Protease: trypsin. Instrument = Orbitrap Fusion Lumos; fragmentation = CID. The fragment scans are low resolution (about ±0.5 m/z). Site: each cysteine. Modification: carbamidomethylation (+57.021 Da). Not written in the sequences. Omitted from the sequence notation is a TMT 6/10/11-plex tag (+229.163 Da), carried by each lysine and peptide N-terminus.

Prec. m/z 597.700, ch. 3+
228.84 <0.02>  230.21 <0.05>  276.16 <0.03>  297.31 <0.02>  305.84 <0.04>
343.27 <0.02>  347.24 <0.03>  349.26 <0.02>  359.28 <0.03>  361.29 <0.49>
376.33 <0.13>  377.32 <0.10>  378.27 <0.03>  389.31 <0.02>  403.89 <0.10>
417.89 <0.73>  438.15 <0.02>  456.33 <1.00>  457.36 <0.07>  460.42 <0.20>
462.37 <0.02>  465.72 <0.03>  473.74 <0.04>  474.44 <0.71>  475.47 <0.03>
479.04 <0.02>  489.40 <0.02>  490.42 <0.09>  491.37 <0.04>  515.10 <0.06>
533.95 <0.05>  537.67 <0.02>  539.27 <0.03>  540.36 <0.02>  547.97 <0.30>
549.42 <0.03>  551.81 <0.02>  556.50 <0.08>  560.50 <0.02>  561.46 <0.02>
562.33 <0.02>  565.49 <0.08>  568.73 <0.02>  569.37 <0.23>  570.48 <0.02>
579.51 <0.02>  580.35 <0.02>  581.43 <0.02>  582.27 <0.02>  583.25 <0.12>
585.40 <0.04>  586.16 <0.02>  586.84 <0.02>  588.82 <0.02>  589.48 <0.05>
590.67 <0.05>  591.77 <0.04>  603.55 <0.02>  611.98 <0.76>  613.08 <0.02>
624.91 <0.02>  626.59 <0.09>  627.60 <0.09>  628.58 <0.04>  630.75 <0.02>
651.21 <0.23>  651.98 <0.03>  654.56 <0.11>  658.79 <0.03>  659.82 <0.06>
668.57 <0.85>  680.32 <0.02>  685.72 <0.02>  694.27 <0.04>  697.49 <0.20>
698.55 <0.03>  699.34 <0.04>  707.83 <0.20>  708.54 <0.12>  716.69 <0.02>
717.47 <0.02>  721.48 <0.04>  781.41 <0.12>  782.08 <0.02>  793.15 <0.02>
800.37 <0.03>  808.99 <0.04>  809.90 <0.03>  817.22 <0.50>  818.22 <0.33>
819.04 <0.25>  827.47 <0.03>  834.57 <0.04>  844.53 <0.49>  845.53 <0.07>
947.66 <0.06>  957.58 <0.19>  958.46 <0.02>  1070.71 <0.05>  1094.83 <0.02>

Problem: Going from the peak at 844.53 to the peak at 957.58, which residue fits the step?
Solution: A difference of 113.05 is observed; it matches leucine or isoleucine (L/I), residue mass 113.08.

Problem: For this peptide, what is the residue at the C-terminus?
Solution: Arginine, written R.

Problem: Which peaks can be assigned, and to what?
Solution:
343.27	b1
349.26	y6++
359.28	y3
361.29	b4++
417.89	b5++
456.33	y4 or b2
474.44	b6++
547.97	b7++
565.49	a3
569.37	y5
570.48	y5 13C
611.98	b8++
668.57	y11++ or b9++
697.49	y6
698.55	y6 13C
721.48	b4
808.99	b12++
834.57	b5
844.53	y7
845.53	y7 13C
947.66	b6
957.58	y8
958.46	y8 13C
1070.71	y9
1094.83	b7

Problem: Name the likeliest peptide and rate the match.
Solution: LLHQLIFQIPPSR
ID confidence: 99%

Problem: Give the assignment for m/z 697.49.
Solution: m/z 697.49 represents y6, namely the last 6 residues (QIPPSR), charge 1+.

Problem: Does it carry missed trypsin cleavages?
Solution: None were missed.

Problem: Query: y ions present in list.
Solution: y3, y5, y6, y7, y8 and y9.

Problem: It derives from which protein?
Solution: Acidic fibroblast growth factor intracellular-binding protein (FIBP, O43427), residues 76 to 88.